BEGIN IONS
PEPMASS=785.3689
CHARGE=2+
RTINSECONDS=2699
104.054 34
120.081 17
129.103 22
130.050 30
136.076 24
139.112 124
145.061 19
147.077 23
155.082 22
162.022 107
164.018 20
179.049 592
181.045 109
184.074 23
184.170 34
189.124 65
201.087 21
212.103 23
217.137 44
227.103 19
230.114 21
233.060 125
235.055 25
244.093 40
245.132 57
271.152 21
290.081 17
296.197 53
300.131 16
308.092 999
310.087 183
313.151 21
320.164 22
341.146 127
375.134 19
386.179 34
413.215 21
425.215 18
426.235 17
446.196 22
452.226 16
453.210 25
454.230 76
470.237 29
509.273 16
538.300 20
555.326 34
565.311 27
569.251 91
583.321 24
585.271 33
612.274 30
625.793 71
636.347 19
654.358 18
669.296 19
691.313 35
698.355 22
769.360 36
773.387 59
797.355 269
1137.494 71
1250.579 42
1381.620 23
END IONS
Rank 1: NRDPEGQPGGELMLG [very high]
Modifications: none | Formula: C64H104N20O24S | Mass error: -1.3 ppm | Bond coverage: 8 of 14 | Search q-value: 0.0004
Marked peaks: 104.054 = imm M | 189.124 = y2 | 212.103 = internal-PGG | 244.093 = internal-GGE | 271.152 = b2 | 320.164 = y3 | 341.146 = internal-PGGE | 386.179 = b3 | 454.230 = internal-PGGEL | 569.251 = b11++ | 585.271 = internal-PGGELM | 612.274 = b5 | 625.793 = b12++ | 669.296 = b6 | 691.313 = b13++ | 769.360 = a7 | 773.387 = y8 | 797.355 = b7 | 1137.494 = b11 | 1250.579 = b12 | 1381.620 = b13

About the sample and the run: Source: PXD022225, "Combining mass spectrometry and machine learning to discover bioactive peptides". The sample derives from Mus musculus. Proteolytic digestion was not part of the sample preparation. The fragmentation method was HCD.